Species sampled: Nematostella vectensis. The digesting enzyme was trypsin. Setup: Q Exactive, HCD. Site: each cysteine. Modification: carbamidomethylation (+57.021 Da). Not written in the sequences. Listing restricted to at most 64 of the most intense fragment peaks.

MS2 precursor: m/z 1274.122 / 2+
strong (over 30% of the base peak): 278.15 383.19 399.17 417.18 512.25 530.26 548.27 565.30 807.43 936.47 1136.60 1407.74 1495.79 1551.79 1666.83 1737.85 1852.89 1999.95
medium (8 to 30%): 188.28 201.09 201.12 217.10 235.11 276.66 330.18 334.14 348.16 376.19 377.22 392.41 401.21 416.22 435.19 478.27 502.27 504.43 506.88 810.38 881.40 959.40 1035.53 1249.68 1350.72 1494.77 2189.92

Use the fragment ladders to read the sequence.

The precursor at m/z 1274.122, charge 2+, has a neutral mass of 2546.229 Da.

y-ion series, C-terminus onward, starting at 19.018 (water plus a proton):
y2 278.15: +259.13 = a gap consistent with K + M
y3 377.22: +99.07 = V
y4 478.27: +101.05 = T
y5 565.30: +87.03 = S
y7 807.43: +242.13 = a gap consistent with E + L/I, or K + N
y8 936.47: +129.04 = E
y9 1035.53: +99.06 = V
y(n) 1350.72: +315.19 = a stretch of undetermined residues
y(n) 1407.74: +57.02 = G
y(n) 1494.77: +87.03 = S
y(n) 1551.79: +57.02 = G
y(n) 1666.83: +115.04 = D
y(n) 1737.85: +71.02 = A
y(n) 1852.89: +115.04 = D
y(n) 1999.95: +147.06 = F
MH+ minus the last y ion: 547.29 = a stretch of undetermined residues

With a proton (1.007) as the starting point, the b ladder from the N-terminus reads:
b2 201.09: +200.08 = a gap consistent with A + E
b3 348.16: +147.07 = F
b4 435.19: +87.03 = S
b5 548.27: +113.08 = L/I
b7 810.38: +262.11 = a gap consistent with D + F
b8 881.40: +71.02 = A

So far the sequence reads <gap 200.08>FSLFDADGSG<gap 315.19>VE<gap 242.13>STV<gap 259.13>, with masses in place of the unread parts. Mass does not tell L from I, so L stands for either.

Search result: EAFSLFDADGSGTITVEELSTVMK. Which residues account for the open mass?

The gap of 200.08 is EA, calculated 200.080.
The gap of 315.19 is TIT, calculated 315.179.
The gap of 242.13 is EL, calculated 242.127.
The gap of 259.13 is MK, calculated 259.135.
Calculated mass 2546.210 Da; observed 2546.229 Da.

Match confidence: 0.99
Labelled peaks: y10 at 1136.60; y15 at 1551.79; y13 at 1407.74; y5 at 565.30; b4-H2O at 417.18; b5-H2O at 530.26; y16 at 1666.83; y19 at 1999.95; y8 at 936.47; y18 at 1852.89; y7 at 807.43; b5 at 548.27; y17 at 1737.85; y2 at 278.15; b2 at 201.09; b4 at 435.19; internal SL at 201.12; y9 at 1035.53; y4 at 478.27; y3 at 377.22; y11 at 1249.68; internal FS-H2O at 217.10; b3 at 348.16; y14 at 1494.77; y12 at 1350.72; b7 at 810.38; b8 at 881.40; internal FS at 235.11; internal FDA at 334.14